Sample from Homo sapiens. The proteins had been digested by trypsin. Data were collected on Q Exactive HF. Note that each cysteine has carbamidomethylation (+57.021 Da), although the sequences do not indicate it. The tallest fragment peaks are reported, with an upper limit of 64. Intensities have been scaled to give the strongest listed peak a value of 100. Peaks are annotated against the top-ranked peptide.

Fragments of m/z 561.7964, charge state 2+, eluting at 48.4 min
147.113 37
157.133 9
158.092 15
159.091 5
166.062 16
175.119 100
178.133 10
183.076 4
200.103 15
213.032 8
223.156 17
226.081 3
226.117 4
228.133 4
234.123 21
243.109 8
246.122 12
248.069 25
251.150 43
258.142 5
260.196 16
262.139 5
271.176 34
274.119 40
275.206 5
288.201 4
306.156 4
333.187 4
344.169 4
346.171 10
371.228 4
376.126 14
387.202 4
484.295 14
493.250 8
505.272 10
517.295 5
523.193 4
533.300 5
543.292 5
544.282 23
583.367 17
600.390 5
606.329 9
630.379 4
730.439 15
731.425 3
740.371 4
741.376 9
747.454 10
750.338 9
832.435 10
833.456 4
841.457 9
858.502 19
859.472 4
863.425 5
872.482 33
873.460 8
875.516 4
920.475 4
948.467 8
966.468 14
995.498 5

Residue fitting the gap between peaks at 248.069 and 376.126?
Delta = 128.057; match: glutamine (Q) (residue mass 128.059).

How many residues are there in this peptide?
Residue count: 9.

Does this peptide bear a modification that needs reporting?
No modification to report.

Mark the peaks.
y1+ (175.119) | y5+ (600.390) | y6+ (747.454) | y7+ (875.516) | b2+ (248.069) | b3+ (376.126) | b4+ (523.193) | b8+ (948.467) | y1-NH3+ (158.092) | y4-NH3+ (484.295) | y5-NH3+ (583.367) | a8+ (920.475)

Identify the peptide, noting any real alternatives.
SCQFVAVRR - confident, 99%